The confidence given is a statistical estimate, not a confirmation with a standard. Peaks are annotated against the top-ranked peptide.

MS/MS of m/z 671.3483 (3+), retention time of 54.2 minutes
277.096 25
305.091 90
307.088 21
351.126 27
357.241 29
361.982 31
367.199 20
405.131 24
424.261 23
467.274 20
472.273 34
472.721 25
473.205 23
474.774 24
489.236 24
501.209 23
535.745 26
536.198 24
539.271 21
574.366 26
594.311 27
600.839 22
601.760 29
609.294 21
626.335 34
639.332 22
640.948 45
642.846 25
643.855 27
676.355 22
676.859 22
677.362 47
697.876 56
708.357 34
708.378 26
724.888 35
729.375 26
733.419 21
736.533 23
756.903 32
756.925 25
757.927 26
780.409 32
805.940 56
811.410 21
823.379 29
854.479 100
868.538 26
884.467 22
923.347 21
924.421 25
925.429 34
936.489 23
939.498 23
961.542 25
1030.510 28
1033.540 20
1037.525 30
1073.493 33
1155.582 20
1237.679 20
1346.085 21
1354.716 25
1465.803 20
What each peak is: 357.241 y3; 472.273 y4; 642.846 y11^2+; 805.940 y14^2+; 854.479 y15^2+; 305.091 b2; 501.209 b4; 697.876 y12-H2O^2+; 277.096 a2
Interpretation: [Carbamidomethyl]-SC[Carbamidomethyl]PVVQSSQHLFLDLPK
Reliability: 40%
Competing matches: another sequence or form (60%)
Observed mass: 2011.023 Da

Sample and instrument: Source species: Homo sapiens. Sample conditions: strain: FreeStyle 293-F; material: cells; treatment: glucagon (1-29); dose: 1 µM; time: 10 min. Enzyme used for proteolysis: trypsin.